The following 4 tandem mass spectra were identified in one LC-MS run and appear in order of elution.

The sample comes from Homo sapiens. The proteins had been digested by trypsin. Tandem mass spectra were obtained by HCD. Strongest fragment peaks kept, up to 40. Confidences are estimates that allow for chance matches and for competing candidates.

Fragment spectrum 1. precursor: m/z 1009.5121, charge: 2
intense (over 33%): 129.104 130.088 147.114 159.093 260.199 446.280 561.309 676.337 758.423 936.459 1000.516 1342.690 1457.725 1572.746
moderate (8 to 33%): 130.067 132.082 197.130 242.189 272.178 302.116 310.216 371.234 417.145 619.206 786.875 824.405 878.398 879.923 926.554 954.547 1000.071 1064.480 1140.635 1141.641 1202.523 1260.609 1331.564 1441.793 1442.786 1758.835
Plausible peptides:
* IKEGSSRPVWSDDDWLK: 98%
Matched intensity: 86%
Precursor neutral mass: 2017.010 Da
Ions assigned: 129.104 is y(1)-H2O | 130.088 is y(1)-NH3 | 147.114 is y(1) | 159.093 is Imm-W | 197.130 is int(PV) | 242.189 is b(2) | 260.199 is y(2) | 302.116 is int(DW) | 371.234 is b(3) | 417.145 is int(DDW) | 446.280 is y(3) | 561.309 is y(4) | 676.337 is y(5) | 758.423 is b(7) | 786.875 is b(14)^2 | 824.405 is y(14)^2 | 878.398 is y(7) | 879.923 is b(15)^2 | 926.554 is a(9) | 936.459 is b(16)^2 | 954.547 is b(9) | 1000.516 is precursor-H2O^2 | 1064.480 is y(8) | 1140.635 is b(10) | 1141.641 is b(10) 13C | 1260.609 is y(10) | 1342.690 is b(12) | 1457.725 is b(13) | 1572.746 is b(14) | 1758.835 is b(15)

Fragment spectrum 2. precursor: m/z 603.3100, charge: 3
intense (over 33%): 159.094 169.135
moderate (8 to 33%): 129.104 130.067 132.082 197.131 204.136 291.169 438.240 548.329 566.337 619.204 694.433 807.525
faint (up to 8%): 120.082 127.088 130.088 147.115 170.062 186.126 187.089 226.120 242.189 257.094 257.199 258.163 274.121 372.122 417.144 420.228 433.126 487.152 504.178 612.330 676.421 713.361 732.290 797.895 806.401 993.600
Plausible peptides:
* PVWSDDDWLKKFSGK: 99%
Matched intensity: 85%
Precursor neutral mass: 1806.908 Da
Ions assigned: 120.082 is Imm-F | 129.104 is y(1)-H2O | 130.088 is y(1)-NH3 | 147.115 is y(1) | 159.094 is Imm-W | 169.135 is a(2) | 186.126 is y(2)-H2O | 197.131 is b(2) | 204.136 is y(2) | 242.189 is int(LK) | 257.199 is int(KK) | 274.121 is int(WS) | 291.169 is y(3) | 417.144 is int(DDW) | 420.228 is y(4)-H2O | 433.126 is int(SDDD) | 438.240 is y(4) | 504.178 is int(WSDD) | 548.329 is y(5)-H2O | 566.337 is y(5) | 612.330 is y(10)^2 | 676.421 is y(6)-H2O | 694.433 is y(6) | 713.361 is y(12)^2 | 797.895 is y(13)-NH3^2 | 806.401 is y(13)^2 | 807.525 is y(7) | 993.600 is y(8)

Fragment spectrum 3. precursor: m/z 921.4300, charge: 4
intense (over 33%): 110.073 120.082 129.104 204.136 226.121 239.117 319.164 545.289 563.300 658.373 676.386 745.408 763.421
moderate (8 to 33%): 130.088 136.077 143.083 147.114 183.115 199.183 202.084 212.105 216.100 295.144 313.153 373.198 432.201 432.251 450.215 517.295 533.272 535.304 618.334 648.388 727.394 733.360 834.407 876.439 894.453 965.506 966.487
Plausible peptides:
* HTGPGLLSM(ox)ANSGPNTNGSQFFLTC(cam)DKTDWLDGK: 85%
Matched intensity: 78%
Precursor neutral mass: 3681.691 Da
Ions assigned: 110.073 is Imm-H | 120.082 is Imm-F | 129.104 is y(1)-H2O | 130.088 is y(1)-NH3 | 147.114 is y(1) | 202.084 is int(NS) | 204.136 is y(2) | 212.105 is int(PN) | 216.100 is int(NT) | 239.117 is b(2) | 295.144 is int(PNT-H2O) | 313.153 is int(PNT) | 319.164 is y(3) | 432.201 is b(5)-H2O | 432.251 is y(4) | 450.215 is b(5) | 535.304 is a(6) | 545.289 is b(6)-H2O | 563.300 is b(6) | 618.334 is y(5) | 648.388 is a(7) | 658.373 is b(7)-H2O | 676.386 is b(7) | 733.360 is y(6) | 745.408 is b(8)-H2O | 763.421 is b(8) | 834.407 is y(7)

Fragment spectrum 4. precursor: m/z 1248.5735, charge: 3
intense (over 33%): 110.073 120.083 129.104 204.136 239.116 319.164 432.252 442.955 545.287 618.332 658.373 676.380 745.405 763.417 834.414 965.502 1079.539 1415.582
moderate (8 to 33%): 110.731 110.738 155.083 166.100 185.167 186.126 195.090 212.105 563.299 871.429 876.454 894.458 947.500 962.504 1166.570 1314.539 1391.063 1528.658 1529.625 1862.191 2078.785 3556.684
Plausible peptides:
* HSAPGLLSMANSGPSTNGC(cam)QFFITC(cam)SKC(cam)DWLDGK: 90%
Matched intensity: 65%
Precursor neutral mass: 3742.699 Da
Ions assigned: 110.073 is Imm-H | 120.083 is Imm-F | 129.104 is y(1)-H2O | 155.083 is int(PG) | 186.126 is y(2)-H2O | 204.136 is y(2) | 319.164 is y(3) | 432.252 is y(4) | 545.287 is b(6)-H2O | 563.299 is b(6) | 618.332 is y(5) | 658.373 is b(7)-H2O | 676.380 is b(7) | 745.405 is b(8)-H2O | 763.417 is b(8) | 876.454 is b(9)-H2O | 894.458 is b(9) | 965.502 is b(10) | 1079.539 is b(11) | 1166.570 is b(12)